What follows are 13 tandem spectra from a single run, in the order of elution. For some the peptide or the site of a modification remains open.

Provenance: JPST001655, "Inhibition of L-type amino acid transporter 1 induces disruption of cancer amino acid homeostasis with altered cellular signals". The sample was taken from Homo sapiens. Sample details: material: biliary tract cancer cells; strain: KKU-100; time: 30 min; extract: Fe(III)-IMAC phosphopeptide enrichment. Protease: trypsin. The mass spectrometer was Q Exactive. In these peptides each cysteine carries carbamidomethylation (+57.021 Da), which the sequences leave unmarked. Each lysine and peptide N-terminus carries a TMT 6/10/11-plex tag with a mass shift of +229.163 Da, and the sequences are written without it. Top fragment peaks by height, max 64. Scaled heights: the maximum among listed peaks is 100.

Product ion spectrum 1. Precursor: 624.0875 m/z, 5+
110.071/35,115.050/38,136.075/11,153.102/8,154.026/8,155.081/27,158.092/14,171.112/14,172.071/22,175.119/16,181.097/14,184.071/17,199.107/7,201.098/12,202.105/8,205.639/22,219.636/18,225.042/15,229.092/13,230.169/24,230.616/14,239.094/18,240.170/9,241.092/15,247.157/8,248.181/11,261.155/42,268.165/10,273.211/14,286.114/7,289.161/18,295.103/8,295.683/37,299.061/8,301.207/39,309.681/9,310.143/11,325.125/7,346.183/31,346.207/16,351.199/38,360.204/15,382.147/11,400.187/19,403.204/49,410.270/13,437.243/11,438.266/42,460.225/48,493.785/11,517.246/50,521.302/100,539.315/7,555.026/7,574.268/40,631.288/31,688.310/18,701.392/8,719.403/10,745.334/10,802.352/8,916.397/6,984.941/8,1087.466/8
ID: AHT[+79.9663]PTPGIYM[+15.9949]GRPTHSGGGGGGGGGGGGGGGGR [0.85] / AHTPT[+79.9663]PGIYM[+15.9949]GRPTHSGGGGGGGGGGGGGGGGR [0.15]
Too few site-determining ions to place the modification firmly.
Calculated monoisotopic mass: 3115.3995 Da
Intensity explained: 75%
Residues the ladder does not order: P4-S16
Interpreted peaks under the best match: 175.12 y(1)+, 289.16 y(3)+, 346.18 y(4)+, 403.20 y(5)+, 202.11 y(5)++, 460.23 y(6)+, 230.62 y(6)++, 517.25 y(7)+, 574.27 y(8)+, 631.29 y(9)+, 688.31 y(10)+, 745.33 y(11)+, 802.35 y(12)+, 916.40 y(14)+, 1087.47 y(17)+, 301.21 b(1)+, 438.27 b(2)+, 219.64 b(2)++, 310.14 b(3)++, 158.09 y(1)-NH3+, 521.30 b(3)-H3PO4+, 261.16 b(3)-H3PO4++, 309.68 b(4)-H3PO4++, 719.40 b(5)-H3PO4+, 360.20 b(5)-H3PO4++, 400.19 b(5)-H2O++, 437.24 b(7)-H3PO4++, 493.79 b(8)-H3PO4++, 273.21 a(1)+, 410.27 a(2)+, 115.05 int(GG), 155.08 int(PG), 171.11 int(GI), 172.07 int(GGG), 181.10 int(PT-H2O), 199.11 int(PT), 229.09 int(GGGG), 268.17 int(PGI), 110.07 H immonium, 136.08 Y immonium, 230.17 whole tag

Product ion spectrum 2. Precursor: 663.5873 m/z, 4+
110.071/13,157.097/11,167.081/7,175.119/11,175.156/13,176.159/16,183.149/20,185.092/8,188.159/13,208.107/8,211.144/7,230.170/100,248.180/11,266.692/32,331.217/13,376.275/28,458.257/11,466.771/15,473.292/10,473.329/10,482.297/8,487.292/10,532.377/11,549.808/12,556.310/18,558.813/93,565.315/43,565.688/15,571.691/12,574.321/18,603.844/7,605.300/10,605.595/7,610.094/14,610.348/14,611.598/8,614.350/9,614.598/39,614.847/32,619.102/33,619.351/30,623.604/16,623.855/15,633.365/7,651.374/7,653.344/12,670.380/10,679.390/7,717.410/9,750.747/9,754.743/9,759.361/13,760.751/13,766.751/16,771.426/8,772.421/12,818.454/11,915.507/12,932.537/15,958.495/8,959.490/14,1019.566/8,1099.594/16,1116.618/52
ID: TS[+79.9663]SKESS[+79.9663]PIPSPTSDRK [0.30] / TSS[+79.9663]KESS[+79.9663]PIPSPTSDRK [0.30] / TS[+79.9663]SKES[+79.9663]SPIPSPTSDRK [0.10] / TSS[+79.9663]KES[+79.9663]SPIPSPTSDRK [0.10]
Too few site-determining ions to place the modification firmly.
Interpreted peaks under the best match: 376.28 y(1)+, 532.38 y(2)+, 266.69 y(2)++, 932.54 y(6)+, 466.77 y(6)++, 1019.57 y(7)+, 1116.62 y(8)+, 558.81 y(8)++, 331.22 b(1)+, 759.36 b(16)+++, 717.41 y(4)-NH3+, 818.45 y(5)-NH3+, 915.51 y(6)-NH3+, 458.26 y(6)-NH3++, 1099.59 y(8)-NH3+, 549.81 y(8)-H2O++, 487.29 b(5)-H3PO4++, 230.17 whole tag

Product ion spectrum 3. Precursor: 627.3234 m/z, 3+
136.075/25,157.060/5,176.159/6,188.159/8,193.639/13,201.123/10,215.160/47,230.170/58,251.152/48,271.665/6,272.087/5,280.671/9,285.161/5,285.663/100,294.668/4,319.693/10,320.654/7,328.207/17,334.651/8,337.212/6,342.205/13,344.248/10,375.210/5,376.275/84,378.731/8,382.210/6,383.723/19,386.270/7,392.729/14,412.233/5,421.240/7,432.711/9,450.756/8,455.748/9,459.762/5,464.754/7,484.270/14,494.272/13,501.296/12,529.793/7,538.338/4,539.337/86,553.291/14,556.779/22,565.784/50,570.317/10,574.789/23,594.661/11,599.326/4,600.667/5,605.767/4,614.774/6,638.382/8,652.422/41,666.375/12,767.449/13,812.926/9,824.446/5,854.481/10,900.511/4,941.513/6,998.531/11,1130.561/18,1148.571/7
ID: RDS[+79.9663]LTGSSDLYK [0.99]
Calculated monoisotopic mass: 1878.9494 Da
Intensity explained: 65%
Residues the ladder does not order: L4-T5
Interpreted peaks: 376.28 y(1)+, 539.34 y(2)+, 652.42 y(3)+, 767.45 y(4)+, 854.48 y(5)+, 941.51 y(6)+, 998.53 y(7)+, 386.27 b(1)+, 193.64 b(1)++, 501.30 b(2)+, 251.15 b(2)++, 334.65 b(3)++, 614.77 b(9)++, 484.27 b(2)-NH3+, 570.32 b(3)-H3PO4+, 285.66 b(3)-H3PO4++, 342.21 b(4)-H3PO4++, 392.73 b(5)-H3PO4++, 432.71 b(5)-H2O++, 421.24 b(6)-H3PO4++, 464.75 b(7)-H3PO4++, 1130.56 b(9)-H3PO4+, 565.78 b(9)-H3PO4++, 605.77 b(9)-H2O++, 594.66 parent-H3PO4+++, 136.08 Y immonium, 230.17 whole tag

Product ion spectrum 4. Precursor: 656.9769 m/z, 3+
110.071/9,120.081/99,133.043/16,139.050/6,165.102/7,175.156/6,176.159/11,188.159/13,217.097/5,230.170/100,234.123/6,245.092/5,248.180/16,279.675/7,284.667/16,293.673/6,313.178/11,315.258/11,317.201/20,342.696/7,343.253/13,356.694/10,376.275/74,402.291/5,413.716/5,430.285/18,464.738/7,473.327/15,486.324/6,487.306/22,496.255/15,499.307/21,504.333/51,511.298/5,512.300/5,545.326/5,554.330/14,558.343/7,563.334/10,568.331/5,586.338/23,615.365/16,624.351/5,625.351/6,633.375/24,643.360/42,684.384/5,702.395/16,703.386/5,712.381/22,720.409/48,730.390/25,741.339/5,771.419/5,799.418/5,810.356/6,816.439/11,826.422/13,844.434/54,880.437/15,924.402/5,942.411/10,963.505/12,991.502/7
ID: SLS[+79.9663]SGSNFCSEQK [0.80] / SLSS[+79.9663]GSNFCSEQK [0.15]
Too few site-determining ions to place the modification firmly.
Interpreted peaks under the best match: 376.28 y(1)+, 504.33 y(2)+, 633.38 y(3)+, 720.41 y(4)+, 880.44 y(5)+, 317.20 b(1)+, 430.29 b(2)+, 741.34 b(5)+, 942.41 b(7)+, 486.32 y(2)-H2O+, 487.31 y(2)-NH3+, 615.37 y(3)-H2O+, 702.40 y(4)-H2O+, 703.39 y(4)-NH3+, 499.31 b(3)-H3PO4+, 586.34 b(4)-H3PO4+, 643.36 b(5)-H3PO4+, 730.39 b(6)-H3PO4+, 810.36 b(6)-H2O+, 844.43 b(7)-H3PO4+, 924.40 b(7)-H2O+, 991.50 b(8)-H3PO4+, 402.29 a(2)+, 120.08 F immonium, 133.04 C(cam) immonium, 230.17 whole tag

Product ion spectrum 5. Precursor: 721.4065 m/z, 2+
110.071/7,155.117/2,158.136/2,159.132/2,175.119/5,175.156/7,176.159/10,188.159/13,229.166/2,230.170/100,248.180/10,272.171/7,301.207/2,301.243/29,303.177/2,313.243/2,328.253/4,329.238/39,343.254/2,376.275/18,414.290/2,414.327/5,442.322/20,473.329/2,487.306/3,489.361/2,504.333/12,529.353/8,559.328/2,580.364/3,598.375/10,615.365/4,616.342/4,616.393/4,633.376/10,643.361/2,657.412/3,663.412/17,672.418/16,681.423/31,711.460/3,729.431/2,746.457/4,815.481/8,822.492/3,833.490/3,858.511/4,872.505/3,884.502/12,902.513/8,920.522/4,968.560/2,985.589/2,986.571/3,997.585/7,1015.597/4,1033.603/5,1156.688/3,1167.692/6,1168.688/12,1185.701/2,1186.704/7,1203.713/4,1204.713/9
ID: VISS[+79.9663]IEQK [0.95]
Calculated monoisotopic mass: 1440.7995 Da
Intensity explained: 56%
Residues the ladder does not order: none
Interpreted peaks: 376.28 y(1)+, 504.33 y(2)+, 633.38 y(3)+, 746.46 y(4)+, 329.24 b(1)+, 442.32 b(2)+, 529.35 b(3)+, 487.31 y(2)-NH3+, 615.37 y(3)-H2O+, 729.43 y(4)-NH3+, 815.48 y(5)-H3PO4+, 902.51 y(6)-H3PO4+, 1015.60 y(7)-H3PO4+, 598.38 b(4)-H3PO4+, 711.46 b(5)-H3PO4+, 968.56 b(7)-H3PO4+, 301.24 a(1)+, 414.33 a(2)+, 672.42 parent-H3PO4++, 230.17 whole tag

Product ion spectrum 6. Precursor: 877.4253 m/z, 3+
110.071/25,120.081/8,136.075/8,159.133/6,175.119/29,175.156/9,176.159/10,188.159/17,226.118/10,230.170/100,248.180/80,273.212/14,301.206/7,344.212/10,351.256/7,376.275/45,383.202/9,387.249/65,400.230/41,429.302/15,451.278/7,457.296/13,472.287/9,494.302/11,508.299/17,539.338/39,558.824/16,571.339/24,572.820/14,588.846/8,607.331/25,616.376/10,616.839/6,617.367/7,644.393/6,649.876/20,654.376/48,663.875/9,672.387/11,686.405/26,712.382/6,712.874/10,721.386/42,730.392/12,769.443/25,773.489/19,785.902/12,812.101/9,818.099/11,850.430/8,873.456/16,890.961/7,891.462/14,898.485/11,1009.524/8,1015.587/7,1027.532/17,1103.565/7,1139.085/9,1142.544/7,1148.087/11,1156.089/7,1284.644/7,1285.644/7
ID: AKDQNES[+79.9663]LDEEM[+15.9949]FYK [0.99]
Calculated monoisotopic mass: 2629.2591 Da
Intensity explained: 46%
Residues the ladder does not order: K2-D3, S7-M12
Interpreted peaks: 376.28 y(1)+, 539.34 y(2)+, 686.41 y(3)+, 301.21 b(1)+, 773.49 b(3)+, 387.25 b(3)++, 451.28 b(4)++, 1015.59 b(5)+, 508.30 b(5)++, 572.82 b(6)++, 769.44 y(4)-CH4SO+, 898.49 y(5)-CH4SO+, 1027.53 y(6)-CH4SO+, 607.33 b(7)-H3PO4++, 663.88 b(8)-H3PO4++, 721.39 b(9)-H3PO4++, 785.90 b(10)-H3PO4++, 850.43 b(11)-H3PO4++, 273.21 a(1)+, 120.08 F immonium, 136.08 Y immonium, 230.17 whole tag

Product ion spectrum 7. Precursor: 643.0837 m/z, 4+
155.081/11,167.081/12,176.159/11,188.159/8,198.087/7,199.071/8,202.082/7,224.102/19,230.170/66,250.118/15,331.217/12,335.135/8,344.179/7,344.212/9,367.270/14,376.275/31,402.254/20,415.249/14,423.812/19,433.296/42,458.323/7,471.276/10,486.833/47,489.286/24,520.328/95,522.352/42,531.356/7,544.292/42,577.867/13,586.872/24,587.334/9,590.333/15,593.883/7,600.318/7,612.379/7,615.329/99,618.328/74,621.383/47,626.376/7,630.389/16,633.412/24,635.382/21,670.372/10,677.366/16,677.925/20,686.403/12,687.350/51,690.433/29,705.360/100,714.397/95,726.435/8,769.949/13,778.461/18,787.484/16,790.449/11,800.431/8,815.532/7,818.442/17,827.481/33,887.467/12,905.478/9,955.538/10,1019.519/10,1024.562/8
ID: TASESISNLS[+79.9663]EAGS[+79.9663]IKK [0.98]
Calculated monoisotopic mass: 2568.3058 Da
Intensity explained: 44%
Residues the ladder does not order: L9-S14
Interpreted peaks: 376.28 y(1)+, 367.27 y(2)++, 423.81 y(3)++, 331.22 b(1)+, 402.25 b(2)+, 489.29 b(3)+, 618.33 b(4)+, 705.36 b(5)+, 818.44 b(6)+, 905.48 b(7)+, 1019.52 b(8)+, 458.32 y(4)-H3PO4++, 486.83 y(5)-H3PO4++, 522.35 y(6)-H3PO4++, 586.87 y(7)-H3PO4++, 670.37 y(8)-H3PO4++, 471.28 b(3)-H2O+, 600.32 b(4)-H2O+, 687.35 b(5)-H2O+, 800.43 b(6)-H2O+, 887.47 b(7)-H2O+, 590.33 a(4)+, 677.37 a(5)+, 790.45 a(6)+, 230.17 whole tag

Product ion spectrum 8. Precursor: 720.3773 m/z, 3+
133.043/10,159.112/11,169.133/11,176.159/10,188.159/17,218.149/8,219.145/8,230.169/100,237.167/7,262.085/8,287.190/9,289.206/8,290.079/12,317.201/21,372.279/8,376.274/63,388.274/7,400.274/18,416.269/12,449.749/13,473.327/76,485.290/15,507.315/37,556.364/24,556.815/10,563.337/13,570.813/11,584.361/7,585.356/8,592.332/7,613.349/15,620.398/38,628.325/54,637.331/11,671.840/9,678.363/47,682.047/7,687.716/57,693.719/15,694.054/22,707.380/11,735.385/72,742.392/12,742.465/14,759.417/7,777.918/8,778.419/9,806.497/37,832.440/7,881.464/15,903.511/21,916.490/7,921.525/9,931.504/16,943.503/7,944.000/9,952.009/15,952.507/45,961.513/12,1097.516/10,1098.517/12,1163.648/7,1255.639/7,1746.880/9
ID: SVS[+79.9663]QERLEDSVLMK [0.99]
Calculated monoisotopic mass: 2158.1111 Da
Intensity explained: 47%
Residues the ladder does not order: S3-R6, L7-E8, S10-V11
Interpreted peaks: 376.27 y(1)+, 507.32 y(2)+, 620.40 y(3)+, 806.50 y(5)+, 921.53 y(6)+, 1163.65 y(8)+, 317.20 b(1)+, 416.27 b(2)+, 903.51 y(6)-H2O+, 485.29 b(3)-H3PO4+, 613.35 b(4)-H3PO4+, 742.39 b(5)-H3PO4+, 449.75 b(6)-H3PO4++, 570.81 b(8)-H3PO4++, 1255.64 b(9)-H3PO4+, 628.33 b(9)-H3PO4++, 671.84 b(10)-H3PO4++, 777.92 b(12)-H3PO4++, 289.21 a(1)+, 388.27 a(2)+, 687.72 parent-H3PO4+++, 230.17 whole tag, 778.42 b(12)-H3PO4++ isotope

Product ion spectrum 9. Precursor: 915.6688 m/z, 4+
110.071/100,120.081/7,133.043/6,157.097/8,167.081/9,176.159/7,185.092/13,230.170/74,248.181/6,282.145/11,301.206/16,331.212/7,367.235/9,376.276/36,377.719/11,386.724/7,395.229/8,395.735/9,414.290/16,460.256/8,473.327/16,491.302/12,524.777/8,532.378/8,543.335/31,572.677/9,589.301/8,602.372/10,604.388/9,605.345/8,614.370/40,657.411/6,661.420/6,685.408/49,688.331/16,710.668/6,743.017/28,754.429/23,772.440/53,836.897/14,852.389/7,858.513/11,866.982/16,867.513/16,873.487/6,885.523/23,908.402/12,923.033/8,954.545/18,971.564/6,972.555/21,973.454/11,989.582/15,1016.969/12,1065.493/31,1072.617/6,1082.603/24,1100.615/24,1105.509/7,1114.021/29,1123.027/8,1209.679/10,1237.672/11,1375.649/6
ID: ALEAASLSQHPPS[+79.9663]LCISDS[+79.9663]EEEEEERK [0.55] / ALEAASLSQHPPSLCIS[+79.9663]DS[+79.9663]EEEEEERK [0.45]
Too few site-determining ions to place the modification firmly.
Interpreted peaks under the best match: 376.28 y(1)+, 532.38 y(2)+, 661.42 y(3)+, 331.21 y(3)++, 395.74 y(4)++, 460.26 y(5)++, 524.78 y(6)++, 589.30 y(7)++, 301.21 b(1)+, 414.29 b(2)+, 543.34 b(3)+, 614.37 b(4)+, 685.41 b(5)+, 772.44 b(6)+, 885.52 b(7)+, 972.56 b(8)+, 1100.62 b(9)+, 1237.67 b(10)+, 1375.65 y(9)-H3PO4+, 688.33 y(9)-H3PO4++, 754.43 b(6)-H2O+, 867.51 b(7)-H2O+, 954.55 b(8)-H2O+, 1082.60 b(9)-H2O+, 657.41 a(5)+, 1072.62 a(9)+, 1209.68 a(10)+, 110.07 H immonium, 133.04 C(cam) immonium, 230.17 whole tag

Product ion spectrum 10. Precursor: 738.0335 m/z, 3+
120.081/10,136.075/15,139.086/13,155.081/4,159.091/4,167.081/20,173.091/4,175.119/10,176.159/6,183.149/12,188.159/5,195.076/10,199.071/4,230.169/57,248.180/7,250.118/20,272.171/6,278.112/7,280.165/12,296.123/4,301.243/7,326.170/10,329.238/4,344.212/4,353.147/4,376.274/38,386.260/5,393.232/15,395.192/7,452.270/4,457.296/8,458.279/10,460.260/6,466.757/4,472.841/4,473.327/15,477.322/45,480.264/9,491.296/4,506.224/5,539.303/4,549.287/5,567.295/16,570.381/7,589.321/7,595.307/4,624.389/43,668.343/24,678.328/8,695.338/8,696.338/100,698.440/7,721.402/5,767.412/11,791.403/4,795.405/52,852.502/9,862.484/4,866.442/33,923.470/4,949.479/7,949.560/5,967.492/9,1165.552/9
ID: YSSEVATES[+79.9663]PLDFTK [0.98]
Calculated monoisotopic mass: 2211.0754 Da
Intensity explained: 67%
Residues the ladder does not order: E8-S9, L11-D12
Interpreted peaks: 376.27 y(1)+, 477.32 y(2)+, 624.39 y(3)+, 852.50 y(5)+, 949.56 y(6)+, 393.23 b(1)+, 480.26 b(2)+, 567.30 b(3)+, 696.34 b(4)+, 795.41 b(5)+, 866.44 b(6)+, 967.49 b(7)+, 721.40 y(4)-H2O+, 549.29 b(3)-H2O+, 678.33 b(4)-H2O+, 949.48 b(7)-H2O+, 1165.55 b(9)-H3PO4+, 452.27 a(2)+, 539.30 a(3)+, 668.34 a(4)+, 767.41 a(5)+, 155.08 int(AT-H2O), 173.09 int(AT), 326.17 int(PLD), 120.08 F immonium, 136.08 Y immonium, 230.17 whole tag

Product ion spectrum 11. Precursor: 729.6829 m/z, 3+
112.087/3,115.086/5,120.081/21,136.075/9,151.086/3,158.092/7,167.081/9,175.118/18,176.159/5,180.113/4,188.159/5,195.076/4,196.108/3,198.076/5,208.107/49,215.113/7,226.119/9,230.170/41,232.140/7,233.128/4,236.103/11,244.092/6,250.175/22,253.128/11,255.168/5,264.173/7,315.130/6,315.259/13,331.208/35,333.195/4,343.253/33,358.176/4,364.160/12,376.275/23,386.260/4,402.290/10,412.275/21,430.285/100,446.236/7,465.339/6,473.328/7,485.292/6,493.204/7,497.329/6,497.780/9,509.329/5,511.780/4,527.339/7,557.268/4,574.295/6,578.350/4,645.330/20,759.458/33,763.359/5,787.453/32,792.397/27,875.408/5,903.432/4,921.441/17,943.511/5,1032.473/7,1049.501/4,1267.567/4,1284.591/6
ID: LSPPYSS[+79.9663]PQEFAQDVGR [0.80] / LSPPYS[+79.9663]SPQEFAQDVGR [0.20]
Too few site-determining ions to place the modification firmly.
Interpreted peaks under the best match: 175.12 y(1)+, 232.14 y(2)+, 331.21 y(3)+, 446.24 y(4)+, 574.30 y(5)+, 645.33 y(6)+, 792.40 y(7)+, 921.44 y(8)+, 1049.50 y(9)+, 343.25 b(1)+, 430.29 b(2)+, 527.34 b(3)+, 787.45 b(5)+, 158.09 y(1)-NH3+, 215.11 y(2)-NH3+, 557.27 y(5)-NH3+, 903.43 y(8)-H2O+, 1032.47 y(9)-NH3+, 412.28 b(2)-H2O+, 509.33 b(3)-H2O+, 943.51 b(7)-H3PO4+, 315.26 a(1)+, 402.29 a(2)+, 759.46 a(5)+, 226.12 int(PQ), 244.09 int(QD), 315.13 int(AQD), 358.18 int(PPY), 112.09 R-NH3 immonium, 120.08 F immonium, 136.08 Y immonium, 230.17 whole tag

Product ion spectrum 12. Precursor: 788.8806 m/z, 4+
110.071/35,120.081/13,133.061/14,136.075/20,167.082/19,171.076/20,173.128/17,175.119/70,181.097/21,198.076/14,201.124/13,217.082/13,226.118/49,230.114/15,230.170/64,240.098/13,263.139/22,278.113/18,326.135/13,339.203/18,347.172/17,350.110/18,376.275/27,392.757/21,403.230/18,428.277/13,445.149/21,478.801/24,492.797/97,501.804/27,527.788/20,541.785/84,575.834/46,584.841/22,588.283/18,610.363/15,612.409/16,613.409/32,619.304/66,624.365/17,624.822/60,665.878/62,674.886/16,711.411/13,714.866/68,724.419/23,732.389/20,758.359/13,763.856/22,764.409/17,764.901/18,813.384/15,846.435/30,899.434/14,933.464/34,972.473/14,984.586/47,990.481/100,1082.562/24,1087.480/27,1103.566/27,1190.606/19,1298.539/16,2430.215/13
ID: QKS[+79.9663]AEPS[+79.9663]PTVMSTSLGSNLSELDR [0.60] / QKS[+79.9663]AEPSPT[+79.9663]VMSTSLGSNLSELDR [0.15] / QKS[+79.9663]AEPSPTVMS[+79.9663]TSLGSNLSELDR [0.15] / QKS[+79.9663]AEPSPTVMST[+79.9663]SLGSNLSELDR [0.05]
Too few site-determining ions to place the modification firmly.
Interpreted peaks under the best match: 175.12 y(1)+, 403.23 y(3)+, 619.30 y(5)+, 732.39 y(6)+, 846.44 y(7)+, 933.46 y(8)+, 990.48 y(9)+, 1103.57 y(10)+, 1190.61 y(11)+, 1082.56 b(5)+, 541.79 b(5)++, 972.47 y(9)-H2O+, 392.76 b(3)-H3PO4++, 428.28 b(4)-H3PO4++, 984.59 b(5)-H3PO4+, 492.80 b(5)-H3PO4++, 624.82 b(7)-H3PO4++, 763.86 b(9)-H2O++, 813.38 b(10)-H2O++, 173.13 int(TV-CO), 201.12 int(TV), 217.08 int(SE), 230.17 whole tag

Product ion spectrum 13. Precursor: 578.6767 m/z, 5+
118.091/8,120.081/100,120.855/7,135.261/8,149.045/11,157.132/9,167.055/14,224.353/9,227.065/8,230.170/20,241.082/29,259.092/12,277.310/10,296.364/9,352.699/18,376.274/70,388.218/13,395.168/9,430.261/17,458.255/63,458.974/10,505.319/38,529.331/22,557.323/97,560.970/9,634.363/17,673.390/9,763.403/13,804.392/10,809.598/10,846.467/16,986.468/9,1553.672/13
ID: GGNVFAALIQDQS[+79.9663]EEEEEEEK [0.90]
Calculated monoisotopic mass: 2888.3370 Da
Intensity explained: 72%
Residues the ladder does not order: G1-N3, F5-A7, L8-E17
Interpreted peaks: 376.27 y(1)+, 505.32 y(2)+, 634.36 y(3)+, 763.40 y(4)+, 458.26 b(3)+, 557.32 b(4)+, 846.47 b(7)+, 430.26 a(3)+, 529.33 a(4)+, 241.08 int(EE-H2O), 259.09 int(EE), 120.08 F immonium, 230.17 whole tag